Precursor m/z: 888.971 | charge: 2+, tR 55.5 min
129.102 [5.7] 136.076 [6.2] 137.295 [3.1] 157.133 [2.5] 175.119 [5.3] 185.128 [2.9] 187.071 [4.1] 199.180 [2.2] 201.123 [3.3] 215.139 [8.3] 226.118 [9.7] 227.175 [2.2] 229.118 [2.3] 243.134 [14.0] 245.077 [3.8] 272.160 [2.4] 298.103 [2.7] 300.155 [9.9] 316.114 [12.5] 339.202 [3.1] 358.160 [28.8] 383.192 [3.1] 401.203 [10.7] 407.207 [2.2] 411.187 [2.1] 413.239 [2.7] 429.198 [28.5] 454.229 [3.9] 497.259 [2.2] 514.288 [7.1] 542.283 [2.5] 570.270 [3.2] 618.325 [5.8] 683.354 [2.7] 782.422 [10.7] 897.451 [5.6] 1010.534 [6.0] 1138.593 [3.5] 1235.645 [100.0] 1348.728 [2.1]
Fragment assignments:
* 175.119 = y1
* 407.207 = y3
* 570.270 = y4
* 683.354 = y5
* 782.422 = y6
* 897.451 = y7
* 1010.534 = y8
* 1138.593 = y9
* 1235.645 = y10
* 618.325 = y10²⁺
* 1348.728 = y11
* 243.134 = b2
* 358.160 = b3
* 429.198 = b4
* 542.283 = b5
* 497.259 = y8-NH3²⁺
* 411.187 = b4-H2O
* 215.139 = a2
* 401.203 = a4
* 514.288 = a5
* 157.133 = int(AI-CO)
* 185.128 = int(AI)
* 187.071 = int(DA)
* 201.123 = int(LD-CO)
* 226.118 = int(PQ)
* 229.118 = int(LD)
* 245.077 = int(ED)
* 298.103 = int(EDA-H2O)
* 300.155 = int(DAI)
* 316.114 = int(EDA)
* 339.202 = int(IPQ)
* 454.229 = int(PQLD)
* 136.076 = imm Y
Peptide matches:
1. LEDAIPQLDVLYMTR, probability 99%
Modified residues: none; Backbone bonds with an ion: 12 of 14; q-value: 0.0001; Taxon: Roseburia intestinalis; Measured neutral mass: 1775.927 Da; Residues the ladder does not order: L1-E2, M13-T14

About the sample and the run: Sample species: Roseburia intestinalis L1-82. Experimental condition: strain: L1-82; genome: PRJNA30005; medium: YCFA with 0.5% glucose; time: mid-exponential phase. The proteins had been digested by trypsin. The spectra come from Q Exactive, and fragmentation was by HCD.